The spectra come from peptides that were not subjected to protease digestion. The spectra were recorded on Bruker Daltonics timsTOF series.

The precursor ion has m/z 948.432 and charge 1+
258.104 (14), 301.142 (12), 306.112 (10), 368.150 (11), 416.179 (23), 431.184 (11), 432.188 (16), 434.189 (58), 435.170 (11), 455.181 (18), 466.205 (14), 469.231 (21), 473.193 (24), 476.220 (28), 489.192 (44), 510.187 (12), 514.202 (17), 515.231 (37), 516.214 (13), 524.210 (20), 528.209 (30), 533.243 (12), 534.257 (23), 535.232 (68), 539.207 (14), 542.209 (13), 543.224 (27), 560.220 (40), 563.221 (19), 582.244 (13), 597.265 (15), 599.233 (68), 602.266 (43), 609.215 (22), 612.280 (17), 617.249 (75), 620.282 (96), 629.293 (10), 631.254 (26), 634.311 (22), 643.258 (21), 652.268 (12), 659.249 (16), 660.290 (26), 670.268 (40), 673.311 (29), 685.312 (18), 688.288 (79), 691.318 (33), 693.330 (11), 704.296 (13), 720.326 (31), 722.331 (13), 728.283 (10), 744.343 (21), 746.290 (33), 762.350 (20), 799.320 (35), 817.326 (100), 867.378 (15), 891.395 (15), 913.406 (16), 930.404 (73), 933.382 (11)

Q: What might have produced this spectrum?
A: GEAASGSGAEL - 0.90

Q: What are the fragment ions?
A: b3 258.104, b5 416.179, b6-H2O 455.181, b6 473.193, y5 476.220, y6-H2O 515.231, y6 533.243, b7-H2O 542.209, b7 560.220, b8-H2O 599.233, y7-H2O 602.266, b8 617.249, y7 620.282, a9 660.290, b9-H2O 670.268, y8-H2O 673.311, b9 688.288, y8 691.318, y9-H2O 744.343, y9 762.350, b10-H2O 799.320, b10 817.326, y10 891.395, precursor-H2O 930.404

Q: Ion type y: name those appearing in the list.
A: y5, y6, y7, y8, y9 and y10.

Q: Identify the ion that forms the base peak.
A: Peak at m/z 817.326, assigned b10: the first 10 residues (GEAASGSGAE), charge 1+.